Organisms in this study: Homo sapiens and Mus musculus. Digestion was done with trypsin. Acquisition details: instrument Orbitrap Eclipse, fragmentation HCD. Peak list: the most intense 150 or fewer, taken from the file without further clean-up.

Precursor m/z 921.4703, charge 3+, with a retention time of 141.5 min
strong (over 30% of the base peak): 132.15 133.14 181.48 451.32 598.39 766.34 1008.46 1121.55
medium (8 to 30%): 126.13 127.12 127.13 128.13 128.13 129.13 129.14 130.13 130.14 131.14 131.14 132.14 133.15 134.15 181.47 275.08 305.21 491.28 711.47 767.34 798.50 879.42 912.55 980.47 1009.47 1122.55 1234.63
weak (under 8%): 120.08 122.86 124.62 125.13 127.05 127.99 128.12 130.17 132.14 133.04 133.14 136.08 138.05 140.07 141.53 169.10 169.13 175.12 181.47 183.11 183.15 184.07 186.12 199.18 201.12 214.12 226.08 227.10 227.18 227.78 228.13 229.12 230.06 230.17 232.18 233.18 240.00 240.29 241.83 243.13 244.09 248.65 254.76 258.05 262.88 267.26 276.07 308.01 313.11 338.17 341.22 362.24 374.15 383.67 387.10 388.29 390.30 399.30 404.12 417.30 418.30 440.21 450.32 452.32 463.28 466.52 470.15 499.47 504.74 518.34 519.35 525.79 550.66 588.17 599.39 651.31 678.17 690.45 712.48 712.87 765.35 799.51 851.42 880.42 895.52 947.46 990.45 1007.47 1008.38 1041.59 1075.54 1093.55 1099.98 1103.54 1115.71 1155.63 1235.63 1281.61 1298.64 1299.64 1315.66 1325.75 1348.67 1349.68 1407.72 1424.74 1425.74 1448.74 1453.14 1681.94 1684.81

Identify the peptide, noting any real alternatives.
1) [TMTpro]-GQ[Deamidated]C[Carbamidomethyl]DLELINVC[Carbamidomethyl]NENSLFK[TMTpro] | 99%

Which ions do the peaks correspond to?
451.32 [y1]; 598.39 [y2]; 711.47 [y3]; 798.50 [y4]; 912.55 [y5]; 1041.59 [y6]; 1155.63 [y7]; 1315.66 [y8]; 362.24 [b1]; 491.28 [b2]; 651.31 [b3]; 766.34 [b4]; 879.42 [b5]; 1008.46 [b6]; 1121.55 [b7]; 1234.63 [b8]; 1348.67 [b9]; 895.52 [y5-17]; 1298.64 [y8-17]; 990.45 [b6-18]; 1103.54 [b7-18]; 463.28 [a2]; 851.42 [a5]; 980.47 [a6]; 1093.55 [a7]; 183.11 [SL-18 internal]; 186.12 [NV-28 internal]; 199.18 [LI-28 internal]; 201.12 [SL internal]; 214.12 [NV internal]; 226.08 [NE-18 internal]; 227.18 [LI internal]; 228.13 [IN internal]; 229.12 [DL internal]; 243.13 [LE internal]; 244.09 [NE internal]; 275.08 [C[Carbamidomethyl]N internal]; 276.07 [C[Carbamidomethyl]D internal]; 341.22 [LIN internal]; 374.15 [NVC[Carbamidomethyl] internal]; 404.12 [C[Carbamidomethyl]NE internal]; 120.08 [imm. F]; 133.04 [imm. C(cam)]; 305.21 [cleaved tag]; 126.13 [tag reporter]; 127.12 [tag reporter]; 127.13 [tag reporter]; 128.12 [tag reporter]; 128.13 [tag reporter]; 128.13 [tag reporter]; 129.13 [tag reporter]; 129.14 [tag reporter]; 130.13 [tag reporter]; 130.14 [tag reporter]; 131.14 [tag reporter]; 131.14 [tag reporter]; 132.14 [tag reporter]; 132.14 [tag reporter]; 132.15 [tag reporter]; 133.14 [tag reporter]; 133.14 [tag reporter]; 133.15 [tag reporter]; 134.15 [tag reporter]; 452.32 [y1 iso1]; 599.39 [y2 iso1]; 712.48 [y3 iso1]; 767.34 [b4 iso1]; 799.51 [y4 iso1]; 880.42 [b5 iso1]; 1009.47 [b6 iso1]; 1122.55 [b7 iso1]; 1235.63 [b8 iso1]; 1299.64 [y8-17 iso1]; 1349.68 [b9 iso1]